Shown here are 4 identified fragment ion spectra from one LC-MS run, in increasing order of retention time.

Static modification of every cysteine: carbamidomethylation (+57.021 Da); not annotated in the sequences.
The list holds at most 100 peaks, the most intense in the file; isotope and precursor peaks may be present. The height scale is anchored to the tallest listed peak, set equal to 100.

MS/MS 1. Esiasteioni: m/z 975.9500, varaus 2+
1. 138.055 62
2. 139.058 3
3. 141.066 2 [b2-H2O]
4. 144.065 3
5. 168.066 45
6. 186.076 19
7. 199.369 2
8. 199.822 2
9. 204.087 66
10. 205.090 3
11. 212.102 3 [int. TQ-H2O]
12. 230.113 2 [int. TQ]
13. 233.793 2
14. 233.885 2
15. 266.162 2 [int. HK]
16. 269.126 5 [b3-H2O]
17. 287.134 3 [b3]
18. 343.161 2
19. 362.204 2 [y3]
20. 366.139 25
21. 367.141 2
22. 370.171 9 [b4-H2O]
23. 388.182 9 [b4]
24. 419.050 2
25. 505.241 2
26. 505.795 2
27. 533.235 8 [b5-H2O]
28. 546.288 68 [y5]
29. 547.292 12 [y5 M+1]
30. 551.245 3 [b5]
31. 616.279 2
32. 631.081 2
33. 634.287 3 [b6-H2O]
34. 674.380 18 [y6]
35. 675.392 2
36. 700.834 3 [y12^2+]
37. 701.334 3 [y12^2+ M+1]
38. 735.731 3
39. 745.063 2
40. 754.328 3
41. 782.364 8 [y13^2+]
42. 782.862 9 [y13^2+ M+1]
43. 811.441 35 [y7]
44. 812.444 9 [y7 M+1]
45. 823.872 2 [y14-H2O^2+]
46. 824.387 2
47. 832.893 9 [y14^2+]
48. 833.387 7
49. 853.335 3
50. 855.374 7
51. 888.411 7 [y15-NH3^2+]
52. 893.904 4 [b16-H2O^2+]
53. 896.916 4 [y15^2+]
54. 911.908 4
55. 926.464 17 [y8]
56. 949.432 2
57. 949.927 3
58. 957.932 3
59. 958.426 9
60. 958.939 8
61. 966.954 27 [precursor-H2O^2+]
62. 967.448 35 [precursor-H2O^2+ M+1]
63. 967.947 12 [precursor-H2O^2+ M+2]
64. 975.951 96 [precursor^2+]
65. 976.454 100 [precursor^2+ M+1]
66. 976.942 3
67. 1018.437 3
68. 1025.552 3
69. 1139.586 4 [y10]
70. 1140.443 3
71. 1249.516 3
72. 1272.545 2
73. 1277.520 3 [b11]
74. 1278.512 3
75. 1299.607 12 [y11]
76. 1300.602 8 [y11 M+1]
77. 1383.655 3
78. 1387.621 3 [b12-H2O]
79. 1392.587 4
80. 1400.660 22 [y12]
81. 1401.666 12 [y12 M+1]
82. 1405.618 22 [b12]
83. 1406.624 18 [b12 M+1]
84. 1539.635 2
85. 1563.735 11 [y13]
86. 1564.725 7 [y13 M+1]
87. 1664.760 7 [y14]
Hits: {"GTQTYTCNVDHKPSNTK": 0.99}

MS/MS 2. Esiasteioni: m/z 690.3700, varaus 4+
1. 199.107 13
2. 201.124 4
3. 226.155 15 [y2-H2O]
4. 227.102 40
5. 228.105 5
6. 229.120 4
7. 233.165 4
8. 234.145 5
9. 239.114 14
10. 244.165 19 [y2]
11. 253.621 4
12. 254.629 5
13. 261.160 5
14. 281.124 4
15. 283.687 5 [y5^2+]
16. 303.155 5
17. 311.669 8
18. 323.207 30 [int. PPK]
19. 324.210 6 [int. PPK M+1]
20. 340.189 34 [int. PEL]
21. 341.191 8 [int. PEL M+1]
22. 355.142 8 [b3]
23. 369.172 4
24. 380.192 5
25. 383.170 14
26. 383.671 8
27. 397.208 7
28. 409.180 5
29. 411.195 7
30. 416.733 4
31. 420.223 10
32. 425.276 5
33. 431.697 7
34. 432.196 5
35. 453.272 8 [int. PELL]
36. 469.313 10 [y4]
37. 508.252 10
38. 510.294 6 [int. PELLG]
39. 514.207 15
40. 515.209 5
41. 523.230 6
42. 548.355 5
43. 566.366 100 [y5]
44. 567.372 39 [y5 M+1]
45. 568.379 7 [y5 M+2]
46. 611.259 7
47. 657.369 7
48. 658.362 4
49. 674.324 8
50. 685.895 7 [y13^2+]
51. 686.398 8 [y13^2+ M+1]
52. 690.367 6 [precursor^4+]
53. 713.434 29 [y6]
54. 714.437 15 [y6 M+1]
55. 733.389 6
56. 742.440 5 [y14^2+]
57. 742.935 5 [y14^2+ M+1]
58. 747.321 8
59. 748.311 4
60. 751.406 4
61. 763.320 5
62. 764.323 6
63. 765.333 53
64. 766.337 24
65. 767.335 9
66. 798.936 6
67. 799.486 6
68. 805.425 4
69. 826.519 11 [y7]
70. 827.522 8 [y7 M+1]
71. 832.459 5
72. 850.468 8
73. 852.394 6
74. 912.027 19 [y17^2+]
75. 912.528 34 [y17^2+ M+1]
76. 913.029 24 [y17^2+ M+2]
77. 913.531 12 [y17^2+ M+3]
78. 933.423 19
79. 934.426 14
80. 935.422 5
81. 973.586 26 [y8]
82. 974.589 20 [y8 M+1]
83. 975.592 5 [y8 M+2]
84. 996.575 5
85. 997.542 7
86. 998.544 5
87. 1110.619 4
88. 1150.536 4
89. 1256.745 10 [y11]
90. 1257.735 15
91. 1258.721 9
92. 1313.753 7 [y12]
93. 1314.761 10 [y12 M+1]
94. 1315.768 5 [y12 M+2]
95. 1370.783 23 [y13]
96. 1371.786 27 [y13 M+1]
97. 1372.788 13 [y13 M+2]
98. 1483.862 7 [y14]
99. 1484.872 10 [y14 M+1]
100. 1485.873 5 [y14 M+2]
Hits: {"PPCPRCPAPELLGGPSVFLFPPKPK": 0.99}

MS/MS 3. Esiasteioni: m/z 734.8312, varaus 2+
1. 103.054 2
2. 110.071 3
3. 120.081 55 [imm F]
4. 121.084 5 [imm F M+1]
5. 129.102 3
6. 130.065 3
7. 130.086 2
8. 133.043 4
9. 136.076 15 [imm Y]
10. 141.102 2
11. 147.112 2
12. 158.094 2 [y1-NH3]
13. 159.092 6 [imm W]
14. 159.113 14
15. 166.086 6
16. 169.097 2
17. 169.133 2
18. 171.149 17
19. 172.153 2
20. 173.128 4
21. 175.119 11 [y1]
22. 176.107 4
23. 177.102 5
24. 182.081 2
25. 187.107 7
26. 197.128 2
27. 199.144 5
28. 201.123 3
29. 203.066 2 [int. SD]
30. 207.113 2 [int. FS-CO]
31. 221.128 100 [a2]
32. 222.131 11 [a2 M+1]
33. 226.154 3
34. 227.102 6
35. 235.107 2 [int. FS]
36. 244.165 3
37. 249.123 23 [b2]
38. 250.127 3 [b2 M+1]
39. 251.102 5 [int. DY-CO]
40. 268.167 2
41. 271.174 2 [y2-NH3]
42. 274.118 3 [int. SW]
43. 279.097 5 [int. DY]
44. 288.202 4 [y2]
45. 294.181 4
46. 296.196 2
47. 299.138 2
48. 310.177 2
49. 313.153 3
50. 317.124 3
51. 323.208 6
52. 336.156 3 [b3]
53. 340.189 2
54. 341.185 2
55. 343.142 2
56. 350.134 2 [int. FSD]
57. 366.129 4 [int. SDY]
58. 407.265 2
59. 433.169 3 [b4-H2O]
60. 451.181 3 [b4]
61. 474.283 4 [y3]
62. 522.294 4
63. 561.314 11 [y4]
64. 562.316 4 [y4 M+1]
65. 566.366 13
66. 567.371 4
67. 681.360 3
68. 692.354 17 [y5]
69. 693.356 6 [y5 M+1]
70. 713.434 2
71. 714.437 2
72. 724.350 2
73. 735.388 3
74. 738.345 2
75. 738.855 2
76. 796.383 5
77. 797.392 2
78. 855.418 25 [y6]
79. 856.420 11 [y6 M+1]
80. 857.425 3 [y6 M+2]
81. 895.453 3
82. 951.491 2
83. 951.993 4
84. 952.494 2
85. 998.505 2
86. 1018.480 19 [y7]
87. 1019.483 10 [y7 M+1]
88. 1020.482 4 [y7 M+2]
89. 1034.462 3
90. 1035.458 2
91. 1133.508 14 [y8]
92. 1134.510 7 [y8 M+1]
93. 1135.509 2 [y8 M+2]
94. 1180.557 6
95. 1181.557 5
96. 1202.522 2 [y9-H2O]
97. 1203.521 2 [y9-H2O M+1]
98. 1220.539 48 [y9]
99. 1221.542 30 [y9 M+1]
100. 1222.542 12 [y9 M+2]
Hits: {"TFSDYYMSWIR": 0.99}

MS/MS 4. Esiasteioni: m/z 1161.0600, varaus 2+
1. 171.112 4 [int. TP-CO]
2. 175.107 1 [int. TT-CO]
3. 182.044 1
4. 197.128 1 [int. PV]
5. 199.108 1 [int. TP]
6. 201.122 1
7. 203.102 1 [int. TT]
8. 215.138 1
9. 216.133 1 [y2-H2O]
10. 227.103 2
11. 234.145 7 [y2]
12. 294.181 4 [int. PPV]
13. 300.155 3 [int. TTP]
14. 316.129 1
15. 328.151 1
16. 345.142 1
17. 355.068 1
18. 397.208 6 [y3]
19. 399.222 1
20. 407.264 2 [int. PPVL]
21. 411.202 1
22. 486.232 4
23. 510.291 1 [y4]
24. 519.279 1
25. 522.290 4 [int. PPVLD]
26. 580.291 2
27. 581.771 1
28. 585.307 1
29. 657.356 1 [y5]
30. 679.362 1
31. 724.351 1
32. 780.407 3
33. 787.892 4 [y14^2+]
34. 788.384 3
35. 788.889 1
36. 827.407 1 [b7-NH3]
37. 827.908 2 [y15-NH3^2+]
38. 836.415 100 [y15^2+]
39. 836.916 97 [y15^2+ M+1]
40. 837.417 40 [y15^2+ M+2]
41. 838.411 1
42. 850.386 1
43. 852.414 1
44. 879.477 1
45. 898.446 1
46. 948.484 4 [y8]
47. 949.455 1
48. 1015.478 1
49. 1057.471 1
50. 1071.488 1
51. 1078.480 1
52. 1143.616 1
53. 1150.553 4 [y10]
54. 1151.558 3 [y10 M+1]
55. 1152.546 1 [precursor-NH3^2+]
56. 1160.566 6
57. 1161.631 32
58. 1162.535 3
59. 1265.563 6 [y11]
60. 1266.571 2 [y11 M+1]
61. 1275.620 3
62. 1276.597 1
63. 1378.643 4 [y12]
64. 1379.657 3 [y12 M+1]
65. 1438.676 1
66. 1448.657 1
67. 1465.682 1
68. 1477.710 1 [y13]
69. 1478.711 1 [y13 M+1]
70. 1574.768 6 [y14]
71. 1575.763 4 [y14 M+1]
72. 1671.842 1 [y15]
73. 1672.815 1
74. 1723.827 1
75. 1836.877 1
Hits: {"[Acetyl]-NYKTTPPVLDSDGSFFLYSK": 0.90}

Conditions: The sample was prepared from Homo sapiens. Recorded for this sample: material: serum antibodies; clinical group: pemphigus; extract: desmoglein affinity column unbound fraction; method: LC-MS/MS, Q Exactive Plus. The peptide ions were fragmented by HCD.